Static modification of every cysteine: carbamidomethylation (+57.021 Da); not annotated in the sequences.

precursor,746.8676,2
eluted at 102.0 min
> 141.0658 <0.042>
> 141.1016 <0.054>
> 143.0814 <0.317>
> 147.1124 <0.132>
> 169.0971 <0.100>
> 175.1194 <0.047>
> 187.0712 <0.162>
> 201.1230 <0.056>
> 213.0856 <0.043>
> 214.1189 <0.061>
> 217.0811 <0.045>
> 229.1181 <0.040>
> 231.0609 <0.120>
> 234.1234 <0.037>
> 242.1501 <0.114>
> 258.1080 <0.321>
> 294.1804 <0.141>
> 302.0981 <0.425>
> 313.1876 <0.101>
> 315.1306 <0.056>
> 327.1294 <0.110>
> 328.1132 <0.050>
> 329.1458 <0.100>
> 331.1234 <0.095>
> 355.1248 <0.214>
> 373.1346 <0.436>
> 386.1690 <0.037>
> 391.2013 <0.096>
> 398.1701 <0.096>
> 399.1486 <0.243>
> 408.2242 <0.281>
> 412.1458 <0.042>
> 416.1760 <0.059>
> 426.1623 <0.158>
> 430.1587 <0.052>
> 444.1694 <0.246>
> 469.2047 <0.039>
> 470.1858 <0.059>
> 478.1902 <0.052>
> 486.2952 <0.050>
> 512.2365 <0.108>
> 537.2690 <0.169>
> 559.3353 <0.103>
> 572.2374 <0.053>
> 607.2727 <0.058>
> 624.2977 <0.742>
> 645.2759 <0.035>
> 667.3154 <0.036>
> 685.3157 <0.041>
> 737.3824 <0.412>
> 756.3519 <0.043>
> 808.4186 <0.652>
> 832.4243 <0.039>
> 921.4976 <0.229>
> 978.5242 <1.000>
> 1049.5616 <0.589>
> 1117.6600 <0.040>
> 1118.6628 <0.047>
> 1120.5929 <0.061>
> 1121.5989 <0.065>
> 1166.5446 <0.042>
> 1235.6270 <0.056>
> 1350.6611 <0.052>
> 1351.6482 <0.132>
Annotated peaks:
m/z 147.1124: y1
m/z 294.1804: y2
m/z 408.2242: y3
m/z 537.2690: y4
m/z 624.2977: y5
m/z 737.3824: y6
m/z 808.4186: y7
m/z 921.4976: y8
m/z 978.5242: y9
m/z 1049.5616: y10
m/z 1120.5929: y11
m/z 1235.6270: y12
m/z 1350.6611: y13
m/z 143.0814: b2
m/z 258.1080: b3
m/z 373.1346: b4
m/z 444.1694: b5
m/z 685.3157: b8
m/z 756.3519: b9
m/z 391.2013: y3-NH3
m/z 607.2727: y5-NH3
m/z 355.1248: b4-H2O
m/z 426.1623: b5-H2O
m/z 416.1760: a5
m/z 187.0712: int(AD)
m/z 201.1230: int(IS)
m/z 217.0811: int(SE)
m/z 231.0609: int(DD)
m/z 242.1501: int(AGL)
m/z 302.0981: int(ADD)
m/z 313.1876: int(AAGL)
m/z 315.1306: int(DAAG)
m/z 331.1234: int(SEN)
m/z 478.1902: int(SENF)
m/z 1121.5989: y11 13C
Putative peptide: AADDAAGLAISENFK
Probability correct: 99%
Not ruled out: none
Modified residues: none
Share of listed intensity explained: 80%
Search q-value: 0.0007
Specificity: one end was not made by the enzyme
Order not shown by the fragments: none

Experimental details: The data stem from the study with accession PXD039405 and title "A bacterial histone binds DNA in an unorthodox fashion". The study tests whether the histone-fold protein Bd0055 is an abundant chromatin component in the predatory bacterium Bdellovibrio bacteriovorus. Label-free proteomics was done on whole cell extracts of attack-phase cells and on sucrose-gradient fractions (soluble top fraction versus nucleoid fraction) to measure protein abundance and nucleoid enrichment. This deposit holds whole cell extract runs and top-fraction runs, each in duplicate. The sample: organism: Bdellovibrio bacteriovorus; material: cells; extract: whole cell extract; method: Q Exactive, HCD, 120 min gradient. Digestion: trypsin. Fragmentation = HCD.